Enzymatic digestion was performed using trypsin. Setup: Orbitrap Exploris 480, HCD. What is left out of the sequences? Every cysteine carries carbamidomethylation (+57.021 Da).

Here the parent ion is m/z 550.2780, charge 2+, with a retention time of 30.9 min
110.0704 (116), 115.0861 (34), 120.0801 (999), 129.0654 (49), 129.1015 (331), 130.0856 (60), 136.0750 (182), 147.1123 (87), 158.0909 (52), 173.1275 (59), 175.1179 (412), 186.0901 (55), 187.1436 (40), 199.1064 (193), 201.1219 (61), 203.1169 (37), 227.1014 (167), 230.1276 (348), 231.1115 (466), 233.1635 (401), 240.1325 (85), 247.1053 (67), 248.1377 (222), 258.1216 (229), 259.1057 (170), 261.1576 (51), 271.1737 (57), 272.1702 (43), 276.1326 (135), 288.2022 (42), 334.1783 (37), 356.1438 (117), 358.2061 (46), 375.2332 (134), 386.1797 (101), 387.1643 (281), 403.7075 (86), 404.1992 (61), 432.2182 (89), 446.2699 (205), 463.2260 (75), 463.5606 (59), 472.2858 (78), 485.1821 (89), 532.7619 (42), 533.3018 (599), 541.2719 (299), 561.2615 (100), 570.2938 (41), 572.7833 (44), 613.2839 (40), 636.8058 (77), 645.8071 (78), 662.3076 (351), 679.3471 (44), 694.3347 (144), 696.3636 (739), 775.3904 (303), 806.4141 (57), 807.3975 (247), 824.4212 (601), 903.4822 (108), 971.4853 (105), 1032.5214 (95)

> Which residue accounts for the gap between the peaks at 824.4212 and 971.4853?
The match is phenylalanine (F): gap 147.0641, residue mass 147.0684.

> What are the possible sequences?
QFQYSASLR
Conf.: almost certain
Alternatives: none

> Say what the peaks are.
175.12 y1 | 288.20 y2 | 375.23 y3 | 446.27 y4 | 533.30 y5 | 696.36 y6 | 824.42 y7 | 971.49 y8 | 276.13 b2 | 158.09 y1-17 | 271.17 y2-17 | 358.21 y3-17 | 806.41 y7-18 | 807.40 y7-17 | 403.71 y7-18^2+ | 404.20 y7-17^2+ | 258.12 b2-18 | 259.11 b2-17 | 386.18 b3-18 | 387.16 b3-17 | 248.14 a2 | 541.27 precursor-18^2+ | 173.13 int. SL-28 | 201.12 int. SL | 120.08 Imm-F | 136.08 Imm-Y

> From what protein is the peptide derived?
Zinc finger and BTB domain-containing protein 11 (ZBTB11, O95625), residues 605 to 613.

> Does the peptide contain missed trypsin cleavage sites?
None.